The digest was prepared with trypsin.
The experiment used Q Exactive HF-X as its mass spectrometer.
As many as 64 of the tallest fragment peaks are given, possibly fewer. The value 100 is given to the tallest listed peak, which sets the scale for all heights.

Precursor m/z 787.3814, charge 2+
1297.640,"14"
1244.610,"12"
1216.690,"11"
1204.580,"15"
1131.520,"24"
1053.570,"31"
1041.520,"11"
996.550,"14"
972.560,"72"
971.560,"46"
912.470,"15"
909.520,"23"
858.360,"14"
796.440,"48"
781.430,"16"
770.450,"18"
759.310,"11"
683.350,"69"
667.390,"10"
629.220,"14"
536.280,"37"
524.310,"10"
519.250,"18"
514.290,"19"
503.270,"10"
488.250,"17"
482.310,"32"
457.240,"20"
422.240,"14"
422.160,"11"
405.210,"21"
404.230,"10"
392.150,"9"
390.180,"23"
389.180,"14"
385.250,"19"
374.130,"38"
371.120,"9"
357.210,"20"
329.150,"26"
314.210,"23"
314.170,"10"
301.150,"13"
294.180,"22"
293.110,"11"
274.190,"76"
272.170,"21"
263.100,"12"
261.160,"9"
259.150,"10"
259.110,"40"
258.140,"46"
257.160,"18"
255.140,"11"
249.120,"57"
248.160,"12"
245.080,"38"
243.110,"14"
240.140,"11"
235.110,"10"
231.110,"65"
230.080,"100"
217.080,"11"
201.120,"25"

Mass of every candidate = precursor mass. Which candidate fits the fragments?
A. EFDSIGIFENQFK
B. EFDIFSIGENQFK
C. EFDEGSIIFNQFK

Answer: C
The matched b and y ions number 5 for A, 5 for B and 10 for C.

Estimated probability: 99%
Ion assignments: 249.120 a2; 259.110 b2-H2O; 294.180 y2; 374.130 b3-H2O; 392.150 b3; 404.230 y3-H2O; 405.210 y3-NH3; 422.240 y3; 519.250 y4-NH3; 536.280 y4; 683.350 y5; 796.440 y6; 909.520 y7; 996.550 y8; 1053.570 y9; 1297.640 y11